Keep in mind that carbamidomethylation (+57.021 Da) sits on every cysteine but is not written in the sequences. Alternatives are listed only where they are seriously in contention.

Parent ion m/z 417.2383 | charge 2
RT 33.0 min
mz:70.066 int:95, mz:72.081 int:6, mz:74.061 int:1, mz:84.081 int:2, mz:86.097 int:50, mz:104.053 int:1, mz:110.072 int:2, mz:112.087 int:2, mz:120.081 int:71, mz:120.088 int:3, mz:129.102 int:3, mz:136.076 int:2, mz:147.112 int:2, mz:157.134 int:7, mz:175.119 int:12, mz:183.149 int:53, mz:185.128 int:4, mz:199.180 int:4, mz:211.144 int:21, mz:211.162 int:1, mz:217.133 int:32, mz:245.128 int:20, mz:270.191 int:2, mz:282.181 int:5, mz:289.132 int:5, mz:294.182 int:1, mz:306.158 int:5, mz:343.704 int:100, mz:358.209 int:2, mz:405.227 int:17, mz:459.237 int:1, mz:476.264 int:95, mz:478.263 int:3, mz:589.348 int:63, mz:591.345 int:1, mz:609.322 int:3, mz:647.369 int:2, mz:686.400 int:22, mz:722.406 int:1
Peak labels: 175.119 y1, 306.158 y2, 405.227 y3, 476.264 y4, 589.348 y5, 686.400 y6, 343.704 y6++, 245.128 b2, 358.209 b3, 289.132 y2-NH3, 459.237 y4-NH3, 217.133 a2, 157.134 int(IA-CO), 183.149 int(PI-CO), 185.128 int(IA), 211.144 int(PI), 282.181 int(PIA), 70.066 imm(P), 72.081 imm(V), 86.097 imm(L/I), 104.053 imm(M), 112.087 imm(R-NH3), 120.081 imm(F)
Assignment: FPIAVMR
Match confidence: very high
Formula: C39H64N10O8S | Error: -1.1 ppm | Bond coverage: 6 of 6 | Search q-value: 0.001 | Observed mass: 832.462 Da | Order taken from the database: none

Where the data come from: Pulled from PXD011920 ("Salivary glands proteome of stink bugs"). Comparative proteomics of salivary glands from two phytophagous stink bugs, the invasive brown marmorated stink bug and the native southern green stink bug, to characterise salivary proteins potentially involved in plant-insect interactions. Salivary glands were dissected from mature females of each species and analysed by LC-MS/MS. Sample conditions: material: salivary glands (mature females); extract: soluble protein, trypsin digest. Proteolysis was carried out with trypsin. The measurements were made on Q Exactive Plus.